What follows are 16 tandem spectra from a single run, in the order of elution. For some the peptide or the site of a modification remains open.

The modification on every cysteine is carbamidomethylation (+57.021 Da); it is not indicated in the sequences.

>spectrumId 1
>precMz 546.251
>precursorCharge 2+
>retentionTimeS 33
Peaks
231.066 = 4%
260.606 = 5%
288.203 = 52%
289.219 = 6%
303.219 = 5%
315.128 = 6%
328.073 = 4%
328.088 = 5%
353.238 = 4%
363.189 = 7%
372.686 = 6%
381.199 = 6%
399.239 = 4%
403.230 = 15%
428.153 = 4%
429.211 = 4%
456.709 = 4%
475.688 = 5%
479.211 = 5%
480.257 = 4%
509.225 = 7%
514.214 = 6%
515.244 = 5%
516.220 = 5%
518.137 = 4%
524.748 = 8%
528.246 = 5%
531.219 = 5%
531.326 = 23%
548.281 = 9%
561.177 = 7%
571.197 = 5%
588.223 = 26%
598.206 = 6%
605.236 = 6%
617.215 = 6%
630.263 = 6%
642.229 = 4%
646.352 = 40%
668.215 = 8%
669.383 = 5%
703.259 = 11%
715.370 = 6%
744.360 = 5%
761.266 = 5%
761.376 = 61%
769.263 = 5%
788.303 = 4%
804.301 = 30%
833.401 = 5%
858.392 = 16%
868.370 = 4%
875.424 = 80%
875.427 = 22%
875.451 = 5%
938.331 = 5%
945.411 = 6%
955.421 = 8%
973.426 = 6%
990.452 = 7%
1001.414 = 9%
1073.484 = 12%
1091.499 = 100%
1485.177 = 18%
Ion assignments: 288.20 y2 +IR, 403.23 y3 +D, 531.33 y4 +K, 646.35 y5 +D, 761.38 y6 +D, 381.20 y6++, 875.42 y7 +N, 990.45 y8 +D, 561.18 b5, 804.30 b7 +KD, 744.36 y6-NH3, 372.69 y6-NH3++, 858.39 y7-NH3, 429.21 y7-H2O++, 973.43 y8-NH3, 1091.50 parent
First choice: TDNDDKDIR
Confidence: confident
Competing matches: none in contention
Modifications: none
Calculated mass: 1090.4891 Da
Matched intensity: 58%

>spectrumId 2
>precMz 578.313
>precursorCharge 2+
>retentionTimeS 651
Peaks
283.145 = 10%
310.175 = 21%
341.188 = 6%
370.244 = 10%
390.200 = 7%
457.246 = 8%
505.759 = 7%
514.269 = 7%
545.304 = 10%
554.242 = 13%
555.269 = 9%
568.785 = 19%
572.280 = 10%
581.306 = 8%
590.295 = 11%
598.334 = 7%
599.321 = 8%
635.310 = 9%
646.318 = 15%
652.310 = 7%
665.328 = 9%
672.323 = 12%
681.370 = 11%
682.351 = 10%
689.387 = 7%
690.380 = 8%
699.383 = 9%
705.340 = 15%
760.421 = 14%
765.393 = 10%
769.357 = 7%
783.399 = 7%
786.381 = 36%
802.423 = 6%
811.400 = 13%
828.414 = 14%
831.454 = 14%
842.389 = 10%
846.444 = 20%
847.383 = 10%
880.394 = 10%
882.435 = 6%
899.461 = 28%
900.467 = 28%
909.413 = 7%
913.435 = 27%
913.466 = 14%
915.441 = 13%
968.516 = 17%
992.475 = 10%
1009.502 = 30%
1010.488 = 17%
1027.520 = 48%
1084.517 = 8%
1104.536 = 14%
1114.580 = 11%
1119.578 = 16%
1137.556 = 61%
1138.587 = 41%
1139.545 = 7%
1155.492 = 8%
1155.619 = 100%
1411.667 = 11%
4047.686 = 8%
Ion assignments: 310.18 y2 +YK, 457.25 y3 +F, 672.32 y5 +NT, 786.38 y6 +N, 899.46 y7 +I, 1027.52 y8 +Q, 514.27 y8++, 370.24 b3 +KQI, 598.33 b5 +NN, 699.38 b6 +T, 846.44 b7 +F, 1009.50 b8 +Y, 769.36 y6-NH3, 882.44 y7-NH3, 1010.49 y8-NH3, 505.76 y8-NH3++, 581.31 b5-NH3, 681.37 b6-H2O, 682.35 b6-NH3, 341.19 b6-H2O++, 992.48 b8-NH3, 1155.62 parent, 900.47 y7 M+1
First choice: KQINNTFYK
Confidence: confident
Competing matches: none in contention
Modifications: none
Calculated mass: 1154.6084 Da
Matched intensity: 45%

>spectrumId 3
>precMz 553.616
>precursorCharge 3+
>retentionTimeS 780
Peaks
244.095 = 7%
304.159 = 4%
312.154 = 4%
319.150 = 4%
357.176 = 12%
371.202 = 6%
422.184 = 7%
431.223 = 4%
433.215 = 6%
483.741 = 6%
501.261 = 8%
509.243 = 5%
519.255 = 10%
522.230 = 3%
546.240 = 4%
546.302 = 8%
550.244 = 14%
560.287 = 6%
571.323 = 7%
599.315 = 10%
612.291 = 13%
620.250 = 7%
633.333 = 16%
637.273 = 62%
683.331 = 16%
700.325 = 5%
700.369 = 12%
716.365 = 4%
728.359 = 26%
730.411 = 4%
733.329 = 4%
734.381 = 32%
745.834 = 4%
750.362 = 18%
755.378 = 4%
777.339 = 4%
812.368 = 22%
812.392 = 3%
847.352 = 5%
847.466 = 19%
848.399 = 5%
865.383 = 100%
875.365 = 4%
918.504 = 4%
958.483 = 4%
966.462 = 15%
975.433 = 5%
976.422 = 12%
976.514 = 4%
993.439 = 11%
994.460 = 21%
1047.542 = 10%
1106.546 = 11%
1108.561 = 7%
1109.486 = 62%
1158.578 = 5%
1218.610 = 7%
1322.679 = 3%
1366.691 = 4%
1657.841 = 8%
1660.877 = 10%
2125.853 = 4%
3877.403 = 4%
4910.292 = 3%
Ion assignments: 304.16 y2 +ER, 546.30 y4 +NK, 633.33 y5 +S, 734.38 y6 +T, 847.47 y7 +I, 976.51 y8 +E, 1047.54 y9 +A, 1322.68 y11 +FQ, 612.29 b5, 683.33 b6 +A, 812.37 b7 +E, 716.37 y6-H2O, 958.48 y8-H2O, 1158.58 y10-NH3, 319.15 b3-H2O
First choice: HQAFQAEITSNKER
Confidence: confident
Competing matches: none in contention
Modifications: none
Calculated mass: 1657.8172 Da
Matched intensity: 22%

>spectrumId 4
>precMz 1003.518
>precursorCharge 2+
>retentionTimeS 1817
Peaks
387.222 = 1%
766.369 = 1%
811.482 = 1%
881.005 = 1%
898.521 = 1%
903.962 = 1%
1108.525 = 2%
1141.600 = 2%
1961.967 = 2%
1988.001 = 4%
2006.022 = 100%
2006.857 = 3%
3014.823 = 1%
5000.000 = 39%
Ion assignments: 811.48 y7, 898.52 y8 +S, 1141.60 y10 +DQ, 766.37 b7, 1108.53 b10 +VDQ, 2006.02 parent
First choice: TVGANWHVDQSPVTKPNR
Confidence: possible
Competing matches: none in contention

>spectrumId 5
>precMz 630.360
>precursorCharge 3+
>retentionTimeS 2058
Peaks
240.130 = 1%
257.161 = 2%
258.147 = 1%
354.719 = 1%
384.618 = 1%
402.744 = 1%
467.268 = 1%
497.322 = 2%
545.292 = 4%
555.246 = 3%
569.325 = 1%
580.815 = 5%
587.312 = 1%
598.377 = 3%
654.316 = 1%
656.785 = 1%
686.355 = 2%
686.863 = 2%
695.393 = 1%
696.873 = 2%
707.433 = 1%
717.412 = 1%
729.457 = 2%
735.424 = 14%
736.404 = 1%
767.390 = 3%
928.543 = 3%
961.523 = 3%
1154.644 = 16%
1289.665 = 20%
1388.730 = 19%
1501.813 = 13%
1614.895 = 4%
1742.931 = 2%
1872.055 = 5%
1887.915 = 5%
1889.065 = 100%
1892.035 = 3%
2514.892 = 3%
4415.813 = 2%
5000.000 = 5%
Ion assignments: 729.46 y6, 928.54 y8 +QA, 1154.64 y10 +PE, 696.87 y12++ +TH, 497.32 b4, 598.38 b5 +T, 735.42 b6 +H, 961.52 b8 +PE, 545.29 b9++ +Q, 580.82 b10++ +A, 1289.67 b11 +E, 1388.73 b12 +V, 1501.81 b13 +I, 1614.90 b14 +I, 1742.93 b15 +Q, 257.16 y2-H2O, 258.15 y2-NH3, 717.41 b6-H2O, 686.36 b12-NH3++, 707.43 a6, 1889.07 parent, 686.86 b12-NH3++ M+1
First choice: RLINTHPEQAEVIIQK
Confidence: confident
Competing matches: none in contention
Modifications: none
Calculated mass: 1888.0530 Da
Matched intensity: 84%

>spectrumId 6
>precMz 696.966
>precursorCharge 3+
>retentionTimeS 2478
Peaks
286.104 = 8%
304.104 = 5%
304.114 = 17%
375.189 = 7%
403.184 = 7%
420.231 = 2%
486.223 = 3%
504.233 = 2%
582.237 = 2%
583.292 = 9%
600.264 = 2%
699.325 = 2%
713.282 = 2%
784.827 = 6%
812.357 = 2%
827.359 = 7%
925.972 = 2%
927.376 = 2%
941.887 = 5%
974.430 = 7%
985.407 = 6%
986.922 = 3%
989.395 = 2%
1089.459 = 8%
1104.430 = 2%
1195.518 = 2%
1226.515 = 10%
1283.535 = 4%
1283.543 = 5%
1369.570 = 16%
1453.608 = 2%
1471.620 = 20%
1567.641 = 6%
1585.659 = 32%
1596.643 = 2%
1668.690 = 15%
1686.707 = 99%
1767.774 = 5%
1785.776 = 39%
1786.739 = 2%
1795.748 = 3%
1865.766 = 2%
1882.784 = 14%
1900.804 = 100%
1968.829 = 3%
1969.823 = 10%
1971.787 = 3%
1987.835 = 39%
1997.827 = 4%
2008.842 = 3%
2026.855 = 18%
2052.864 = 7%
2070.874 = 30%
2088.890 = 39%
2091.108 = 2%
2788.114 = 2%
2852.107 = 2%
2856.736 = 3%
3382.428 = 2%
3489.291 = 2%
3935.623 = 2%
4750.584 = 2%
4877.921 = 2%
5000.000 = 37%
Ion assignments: 420.23 y3 +CLK, 583.29 y4 +Y, 827.36 y6 +ED, 974.43 y7 +F, 1089.46 y8 +D, 1226.52 y9 +H, 1283.54 y10 +G, 1471.62 y12 +TS, 1585.66 y13 +N, 1686.71 y14 +T, 1785.78 y15 +V, 1900.80 y16 +D, 1987.84 y17 +S, 304.11 b3 +TSD, 403.18 b4 +V, 504.23 b5 +T, 1453.61 y12-H2O, 1567.64 y13-H2O, 784.83 y13-NH3++, 1668.69 y14-H2O, 1767.77 y15-H2O, 1882.78 y16-H2O, 1969.82 y17-H2O, 985.41 y17-H2O++, 286.10 b3-H2O, 486.22 b5-H2O, 600.26 b6-H2O, 375.19 a4, 2088.89 parent
First choice: TSDVTNTSGHDFEDYCLK
Confidence: confident
Competing matches: none in contention
Modifications: only the fixed ones
Calculated mass: 2087.8742 Da
Matched intensity: 74%

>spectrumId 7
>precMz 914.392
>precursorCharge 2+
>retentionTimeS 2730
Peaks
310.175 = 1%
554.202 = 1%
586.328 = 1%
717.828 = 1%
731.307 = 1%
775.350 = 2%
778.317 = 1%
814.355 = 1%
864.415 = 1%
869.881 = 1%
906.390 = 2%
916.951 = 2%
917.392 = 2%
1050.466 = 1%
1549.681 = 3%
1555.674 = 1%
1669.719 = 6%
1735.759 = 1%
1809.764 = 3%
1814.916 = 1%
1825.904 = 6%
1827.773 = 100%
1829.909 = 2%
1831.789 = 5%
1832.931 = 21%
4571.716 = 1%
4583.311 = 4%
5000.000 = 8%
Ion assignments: 554.20 y4, 814.36 y6 +FL, 717.83 y11++, 1549.68 y12 +D, 775.35 y12++, 1827.77 parent
First choice: YDDSDRYVFLSCCK
Confidence: probable
Competing matches: none in contention
Modifications: only the fixed ones
Calculated mass: 1826.7604 Da
Matched intensity: 59%

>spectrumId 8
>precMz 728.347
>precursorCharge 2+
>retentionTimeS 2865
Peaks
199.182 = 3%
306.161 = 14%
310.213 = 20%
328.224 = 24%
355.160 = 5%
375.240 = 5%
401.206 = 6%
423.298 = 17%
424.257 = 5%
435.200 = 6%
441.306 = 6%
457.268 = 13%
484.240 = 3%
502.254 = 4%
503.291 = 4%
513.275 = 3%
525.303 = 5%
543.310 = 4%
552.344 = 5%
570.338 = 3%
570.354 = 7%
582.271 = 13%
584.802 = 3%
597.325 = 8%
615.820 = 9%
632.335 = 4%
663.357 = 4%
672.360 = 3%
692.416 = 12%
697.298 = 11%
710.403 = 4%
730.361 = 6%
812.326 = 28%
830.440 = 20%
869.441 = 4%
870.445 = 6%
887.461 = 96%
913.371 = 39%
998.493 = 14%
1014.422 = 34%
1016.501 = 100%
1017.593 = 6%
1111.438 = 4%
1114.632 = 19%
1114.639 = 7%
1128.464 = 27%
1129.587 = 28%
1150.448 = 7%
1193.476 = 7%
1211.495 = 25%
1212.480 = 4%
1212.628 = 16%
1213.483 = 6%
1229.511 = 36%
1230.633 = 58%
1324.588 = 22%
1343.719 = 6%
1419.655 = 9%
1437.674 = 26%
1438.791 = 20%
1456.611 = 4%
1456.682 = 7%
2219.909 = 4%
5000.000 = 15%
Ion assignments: 306.16 y2 +MR, 435.20 y3 +E, 582.27 y4 +F, 697.30 y5 +D, 812.33 y6 +D, 913.37 y7 +T, 1014.42 y8 +T, 1128.46 y9 +N, 1229.51 y10 +T, 328.22 b3 +LLT, 543.31 b5 +NT, 1111.44 y9-NH3, 1211.50 y10-H2O, 1212.48 y10-NH3, 1324.59 y11-H2O, 310.21 b3-H2O, 424.26 b4-H2O, 525.30 b5-H2O, 199.18 a2, 1213.48 y10-NH3 M+1
First choice: LLTNTTDDFEMR
Confidence: confident
Competing matches: none in contention
Modifications: none
Calculated mass: 1454.6711 Da
Matched intensity: 35%
Looks chimeric with: IITIEGTPEQISR [z=2] - 441.31 b4, 503.29 y4, 570.35 b5, 632.34 y5, 830.44 y7, 887.46 y8, 1016.50 y9, 1129.59 y10, 1230.63 y11, 1343.72 y12

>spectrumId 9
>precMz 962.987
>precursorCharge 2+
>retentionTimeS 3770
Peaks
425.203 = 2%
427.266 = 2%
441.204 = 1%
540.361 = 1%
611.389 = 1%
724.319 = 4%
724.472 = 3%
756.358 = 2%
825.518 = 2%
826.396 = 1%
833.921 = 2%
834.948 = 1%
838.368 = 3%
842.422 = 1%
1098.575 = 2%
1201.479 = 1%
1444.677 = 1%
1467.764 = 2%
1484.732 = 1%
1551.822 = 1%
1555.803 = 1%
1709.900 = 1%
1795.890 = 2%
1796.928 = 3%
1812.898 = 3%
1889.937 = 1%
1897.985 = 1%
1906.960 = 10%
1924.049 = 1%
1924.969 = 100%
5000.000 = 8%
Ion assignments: 425.20 y3 +YDK, 724.32 y6 +PSD, 838.37 y7 +N, 427.27 b4, 611.39 b6 +LA, 724.47 b7 +L, 825.52 b8 +T, 826.40 y15-NH3++, 1924.97 parent
First choice: KQGLLALTFDNPSDYDK
Confidence: probable
Competing matches: none in contention
Modifications: none
Calculated mass: 1923.9578 Da
Matched intensity: 71%

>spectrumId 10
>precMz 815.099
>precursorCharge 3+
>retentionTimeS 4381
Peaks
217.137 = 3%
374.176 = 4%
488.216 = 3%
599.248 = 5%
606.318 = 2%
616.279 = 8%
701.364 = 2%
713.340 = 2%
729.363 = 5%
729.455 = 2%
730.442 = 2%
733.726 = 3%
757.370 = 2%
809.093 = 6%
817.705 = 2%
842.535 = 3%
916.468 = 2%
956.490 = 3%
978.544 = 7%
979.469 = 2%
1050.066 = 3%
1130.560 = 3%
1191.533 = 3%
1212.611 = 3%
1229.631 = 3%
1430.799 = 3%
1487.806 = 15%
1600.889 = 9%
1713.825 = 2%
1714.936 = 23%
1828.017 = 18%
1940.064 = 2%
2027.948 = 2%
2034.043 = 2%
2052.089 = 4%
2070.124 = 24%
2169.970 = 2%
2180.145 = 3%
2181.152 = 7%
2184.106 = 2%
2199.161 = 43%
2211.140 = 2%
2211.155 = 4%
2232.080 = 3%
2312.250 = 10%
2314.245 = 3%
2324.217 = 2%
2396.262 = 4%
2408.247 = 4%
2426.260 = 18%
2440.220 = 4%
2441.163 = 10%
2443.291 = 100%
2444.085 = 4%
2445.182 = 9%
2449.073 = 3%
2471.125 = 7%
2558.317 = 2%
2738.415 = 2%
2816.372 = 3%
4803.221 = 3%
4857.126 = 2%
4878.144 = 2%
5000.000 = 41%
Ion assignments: 729.46 y6, 842.54 y7 +I, 1430.80 y12, 1487.81 y13 +G, 1600.89 y14 +L, 1714.94 y15 +N, 1828.02 y16 +L, 978.54 y17++ +Q, 2070.12 y18 +N, 2199.16 y19 +E, 733.73 y19+++, 2312.25 y20 +L, 374.18 b3 +MLE, 488.22 b4 +N, 616.28 b5 +Q, 729.36 b6 +L, 956.49 b8 +NL, 2184.11 b19, 2052.09 y18-H2O, 2181.15 y19-H2O, 599.25 b5-NH3, 217.14 a2, 701.36 a6, 809.09 parent-H2O+++, 2443.29 parent
First choice: MLENQLNLGSDRTEILEVQLK
Confidence: confident
Competing matches: none in contention
Modifications: none
Calculated mass: 2442.2788 Da
Matched intensity: 64%

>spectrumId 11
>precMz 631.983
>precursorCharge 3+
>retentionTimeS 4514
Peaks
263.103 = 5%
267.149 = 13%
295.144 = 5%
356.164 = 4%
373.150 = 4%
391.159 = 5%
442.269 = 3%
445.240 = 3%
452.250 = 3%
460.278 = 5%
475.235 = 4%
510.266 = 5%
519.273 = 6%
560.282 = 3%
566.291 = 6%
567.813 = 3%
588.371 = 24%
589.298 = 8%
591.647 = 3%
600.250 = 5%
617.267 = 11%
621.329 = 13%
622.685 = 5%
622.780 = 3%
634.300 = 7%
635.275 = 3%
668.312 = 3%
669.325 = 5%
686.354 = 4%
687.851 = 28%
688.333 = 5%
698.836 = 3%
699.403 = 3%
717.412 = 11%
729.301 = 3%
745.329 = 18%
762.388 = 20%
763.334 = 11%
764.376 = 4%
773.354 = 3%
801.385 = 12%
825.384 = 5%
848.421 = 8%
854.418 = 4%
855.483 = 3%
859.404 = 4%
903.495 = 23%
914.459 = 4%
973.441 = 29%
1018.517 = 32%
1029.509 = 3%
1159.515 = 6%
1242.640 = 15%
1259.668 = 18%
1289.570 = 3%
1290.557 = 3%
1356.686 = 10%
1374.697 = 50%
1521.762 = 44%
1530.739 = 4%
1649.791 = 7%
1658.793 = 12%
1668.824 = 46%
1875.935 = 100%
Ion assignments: 460.28 y4, 588.37 y5 +K, 717.41 y6 +E, 903.50 y7 +W, 452.25 y7++, 1018.52 y8 +D, 1259.67 y10 +QI, 1374.70 y11 +D, 687.85 y11++, 1521.76 y12 +F, 1668.82 y13 +F, 589.30 y14+++ +P, 635.28 b5, 763.33 b6 +Q, 442.27 y4-H2O, 699.40 y6-H2O, 1242.64 y10-NH3, 621.33 y10-H2O++, 1356.69 y11-H2O, 356.16 b3-NH3, 617.27 b5-H2O, 745.33 b6-H2O, 859.40 b7-NH3, 973.44 b8-H2O, 1159.52 b9-H2O, 1289.57 b10-NH3, 1530.74 b12-NH3, 1658.79 b13-H2O, 263.10 FD internal, 267.15 FF-CO internal, 295.14 FF internal, 391.16 FDQ internal
First choice: QPFFDQIDWEKLEAK
Confidence: confident
Competing matches: none in contention
Modifications: none
Calculated mass: 1892.9309 Da
Matched intensity: 65%

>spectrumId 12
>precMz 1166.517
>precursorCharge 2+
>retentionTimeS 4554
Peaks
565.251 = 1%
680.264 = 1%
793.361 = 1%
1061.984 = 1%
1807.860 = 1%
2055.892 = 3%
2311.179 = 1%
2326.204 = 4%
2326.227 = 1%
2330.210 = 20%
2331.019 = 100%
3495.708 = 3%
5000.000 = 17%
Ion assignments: 2055.89 y17
First choice: IYHCDCPFDFMNNISITGK
Confidence: possible
Competing matches: none in contention

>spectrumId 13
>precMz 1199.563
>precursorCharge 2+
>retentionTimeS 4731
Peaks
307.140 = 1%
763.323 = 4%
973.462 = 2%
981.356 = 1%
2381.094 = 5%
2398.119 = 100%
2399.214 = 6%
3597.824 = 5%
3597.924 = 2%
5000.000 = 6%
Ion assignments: 2398.12 parent
First choice: KASAFNSWFENAEEDLTDPVK
Confidence: possible
Competing matches: none in contention

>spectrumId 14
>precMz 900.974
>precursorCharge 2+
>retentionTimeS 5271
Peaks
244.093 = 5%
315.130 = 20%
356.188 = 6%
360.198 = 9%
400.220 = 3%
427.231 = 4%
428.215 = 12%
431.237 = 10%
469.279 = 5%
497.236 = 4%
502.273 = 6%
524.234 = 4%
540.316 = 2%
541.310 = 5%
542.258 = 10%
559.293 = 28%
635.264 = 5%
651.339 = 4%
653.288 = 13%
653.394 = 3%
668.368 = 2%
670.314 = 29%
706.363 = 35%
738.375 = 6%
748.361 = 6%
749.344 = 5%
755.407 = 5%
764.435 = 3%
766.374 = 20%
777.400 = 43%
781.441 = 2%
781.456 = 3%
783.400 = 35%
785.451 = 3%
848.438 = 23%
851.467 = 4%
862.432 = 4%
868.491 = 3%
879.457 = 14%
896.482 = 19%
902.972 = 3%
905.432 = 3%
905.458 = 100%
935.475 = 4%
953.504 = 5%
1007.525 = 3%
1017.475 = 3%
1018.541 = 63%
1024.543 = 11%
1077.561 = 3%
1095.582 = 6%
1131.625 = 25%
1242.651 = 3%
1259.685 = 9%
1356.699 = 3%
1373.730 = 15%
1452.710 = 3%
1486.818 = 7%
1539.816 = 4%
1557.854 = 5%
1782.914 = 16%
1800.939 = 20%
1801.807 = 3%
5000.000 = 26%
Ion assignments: 360.20 y3 +GQR, 431.24 y4 +A, 502.27 y5 +A, 559.29 y6 +G, 706.36 y7 +F, 777.40 y8 +A, 848.44 y9 +A, 905.46 y10 +G, 1018.54 y11 +L, 783.40 b7, 896.48 b8 +L, 953.50 b9 +G, 1024.54 b10 +A, 1095.58 b11 +A, 1242.65 b12 +F, 766.37 b7-NH3, 879.46 b8-NH3, 1077.56 b11-H2O, 755.41 a7, 868.49 a8, 1800.94 parent, 427.23 QALN internal
First choice: EQALNQVLGAAFGAAGQR
Confidence: likely
Competing matches: none in contention

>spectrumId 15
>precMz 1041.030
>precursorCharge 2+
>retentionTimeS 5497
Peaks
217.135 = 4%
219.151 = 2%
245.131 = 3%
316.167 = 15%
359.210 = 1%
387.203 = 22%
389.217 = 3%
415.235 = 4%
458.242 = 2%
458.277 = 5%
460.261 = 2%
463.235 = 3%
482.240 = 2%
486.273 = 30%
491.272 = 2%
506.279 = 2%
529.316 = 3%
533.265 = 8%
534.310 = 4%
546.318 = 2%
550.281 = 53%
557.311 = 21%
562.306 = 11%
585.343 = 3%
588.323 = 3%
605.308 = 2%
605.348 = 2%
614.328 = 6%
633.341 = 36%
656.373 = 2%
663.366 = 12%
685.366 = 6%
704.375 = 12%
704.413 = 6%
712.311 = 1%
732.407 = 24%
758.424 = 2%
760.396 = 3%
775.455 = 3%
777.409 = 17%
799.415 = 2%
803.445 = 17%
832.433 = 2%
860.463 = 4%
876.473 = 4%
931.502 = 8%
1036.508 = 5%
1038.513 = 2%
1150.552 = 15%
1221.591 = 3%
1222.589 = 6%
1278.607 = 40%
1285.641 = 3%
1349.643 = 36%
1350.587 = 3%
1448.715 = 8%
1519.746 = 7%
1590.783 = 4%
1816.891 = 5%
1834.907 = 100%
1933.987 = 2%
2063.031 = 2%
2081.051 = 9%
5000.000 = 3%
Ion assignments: 550.28 y4, 663.37 y5 +L, 777.41 y6 +N, 876.47 y7 +V, 1036.51 y8 +C, 1150.55 y9 +N, 1221.59 y10 +A, 1278.61 y11 +G, 1349.64 y12 +A, 1448.72 y13 +V, 1519.75 y14 +A, 1590.78 y15 +A, 1834.91 y17 +PF, 1933.99 y18 +V, 491.27 b4, 562.31 b5 +A, 633.34 b6 +A, 732.41 b7 +V, 803.45 b8 +A, 860.46 b9 +G, 931.50 b10 +A, 219.15 a2, 534.31 a5, 605.35 a6, 704.41 a7, 775.46 a8, 2081.05 parent, 316.17 PFA internal, 387.20 PFAA internal, 389.22 FAAV internal, 415.24 VPFA internal, 486.27 PFAAV internal, 557.31 PFAAVA internal
First choice: FVPFAAVAGANCVNLPFMR
Confidence: confident
Competing matches: none in contention
Modifications: only the fixed ones
Calculated mass: 2080.0387 Da
Matched intensity: 83%

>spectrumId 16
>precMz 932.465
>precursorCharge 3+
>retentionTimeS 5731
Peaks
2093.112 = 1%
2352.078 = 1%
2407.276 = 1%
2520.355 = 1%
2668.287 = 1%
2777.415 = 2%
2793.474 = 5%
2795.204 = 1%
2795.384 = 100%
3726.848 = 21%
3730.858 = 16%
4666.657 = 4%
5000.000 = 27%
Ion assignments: 2352.08 b20, 2795.38 parent
First choice: KDIDELDSYMYQSVGHEIIDLIAK
Confidence: possible
Competing matches: none in contention

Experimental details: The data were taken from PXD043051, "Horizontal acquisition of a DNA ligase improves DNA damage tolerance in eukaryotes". The biological source of the sample is Adineta vaga. The sample: material: whole animal soluble protein extract. The peptides result from digestion with trypsin. Acquisition instrument: timsTOF Pro.